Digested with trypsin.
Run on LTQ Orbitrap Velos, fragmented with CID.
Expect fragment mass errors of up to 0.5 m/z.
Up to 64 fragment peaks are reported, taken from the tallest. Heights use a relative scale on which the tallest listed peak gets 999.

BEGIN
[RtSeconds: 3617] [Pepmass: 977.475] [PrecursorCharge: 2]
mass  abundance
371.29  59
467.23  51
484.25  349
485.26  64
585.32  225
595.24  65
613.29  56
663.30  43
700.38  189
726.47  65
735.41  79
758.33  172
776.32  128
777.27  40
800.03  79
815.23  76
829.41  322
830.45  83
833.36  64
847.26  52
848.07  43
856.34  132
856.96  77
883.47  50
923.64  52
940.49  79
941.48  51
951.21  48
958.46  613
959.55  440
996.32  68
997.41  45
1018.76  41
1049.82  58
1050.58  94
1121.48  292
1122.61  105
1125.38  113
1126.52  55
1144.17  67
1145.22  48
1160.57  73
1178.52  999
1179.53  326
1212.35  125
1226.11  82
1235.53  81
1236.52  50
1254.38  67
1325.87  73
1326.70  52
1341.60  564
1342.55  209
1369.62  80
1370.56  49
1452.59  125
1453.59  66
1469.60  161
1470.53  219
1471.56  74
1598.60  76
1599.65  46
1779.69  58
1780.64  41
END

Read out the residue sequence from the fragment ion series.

Given a precursor m/z of 977.475 and a charge of 2+, the neutral mass equals 1952.935 Da.

y ions: C-terminus first, starting mass water plus a proton (19.018):
y ion 484.25: +465.23 = an unread stretch
y ion 585.32: +101.07 = T
y ion 700.38: +115.06 = D
y ion 829.41: +129.03 = E
y ion 958.46: +129.05 = E
y ion 1121.48: +163.02 = Y
y ion 1178.52: +57.04 = G
y ion 1341.60: +163.08 = Y
y ion 1469.60: +128.00 = K/Q
y ion 1598.60: +129.00 = E
Step from the last y ion to MH+: 355.34 = an unread stretch

b series, reading in from the N-terminus, initial value a proton (1.007):
b ion 485.26: +484.25 = an unread stretch
b ion 613.29: +128.03 = K/Q
b ion 776.32: +163.03 = Y
b ion 833.36: +57.04 = G
b ion 996.32: +162.96 = Y
b ion 1125.38: +129.06 = E
b ion 1254.38: +129.00 = E
b ion 1369.62: +115.24 = D
b ion 1470.53: +100.91 = T
b ion 1779.69: +309.16 = an unread stretch
Spacing between the final b ion and MH+ minus water: 156.24 = R

Together the steps give [gap 355.34]E(K/Q)YGYEEDT[gap 309.16]R, with each open stretch written as its mass.

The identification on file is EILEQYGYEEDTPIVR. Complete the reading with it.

355.34: EIL, 355.211 by calculation
309.16: PIV, 309.205 by calculation
Calculated mass 1952.937 Da; observed 1952.935 Da.

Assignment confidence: firm, 99%
Identified fragments:
y4 484.25
y5 +T 585.32
y6 +D 700.38
y7 +E 829.41
y8 +E 958.46
y9 +Y 1121.48
y10 +G 1178.52
y11 +Y 1341.60
y12 +Q 1469.60
y12²⁺ 735.41
y13 +E 1598.60
y13²⁺ 800.03
y14²⁺ +L 856.34
b4 485.26
b5 +Q 613.29
b6 +Y 776.32
b7 +G 833.36
b8 +Y 996.32
b9 +E 1125.38
b10 +E 1254.38
b11 +D 1369.62
b12 +T 1470.53
b15 +PIV 1779.69
y8-H2O 940.49
y10-H2O 1160.57
b5-H2O 595.24
b6-H2O 758.33
b7-H2O 815.23
b12-H2O or y12-NH3 1452.59
b6 iso1 777.27
y7 iso1 830.45
y8 iso1 959.55
b8 iso1 997.41
y9 iso1 1122.61
b9 iso1 1126.52
y10 iso1 1179.53
y11 iso1 1342.55
b11 iso1 1370.56
b12 iso1 1471.56
y13 iso1 1599.65
b15 iso1 1780.64